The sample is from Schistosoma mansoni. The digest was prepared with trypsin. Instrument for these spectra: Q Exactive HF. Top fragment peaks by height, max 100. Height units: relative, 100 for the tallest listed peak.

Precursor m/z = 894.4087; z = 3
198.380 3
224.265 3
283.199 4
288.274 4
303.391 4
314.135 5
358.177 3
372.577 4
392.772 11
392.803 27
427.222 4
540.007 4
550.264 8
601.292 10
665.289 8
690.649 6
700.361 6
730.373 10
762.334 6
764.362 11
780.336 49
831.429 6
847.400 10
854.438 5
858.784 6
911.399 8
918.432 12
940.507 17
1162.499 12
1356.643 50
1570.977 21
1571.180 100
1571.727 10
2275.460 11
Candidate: (ac)-TSTIERPIWDDVDEAM(ox)VDEVM(ox)R [90%]
PTMs: acetylation on the N-terminus, oxidation on M16 and oxidation on M21; Chemical formula: C112H177N29O43S2; Calculated monoisotopic mass: 2680.1996 Da; Matched intensity: 37%; Backbone bonds with an ion: 7 of 21; Protein's organism: Schistosoma mansoni; Neutral mass: 2680.204 Da; Order taken from the database: T1-R6, P7-I8, W9-D11, V12-A15, E19-R22
Assignments: b3-18 (314.14); b4-18 (427.22); y4 (550.26); y5-64 (601.29); y5 (665.29); y6-64 (700.36); b6 (730.37); y6 (764.36); y7-64 (847.40); y7 (911.40); y8-64 (918.43); b8 (940.51); y10-64 (1162.50); b11 (1356.64)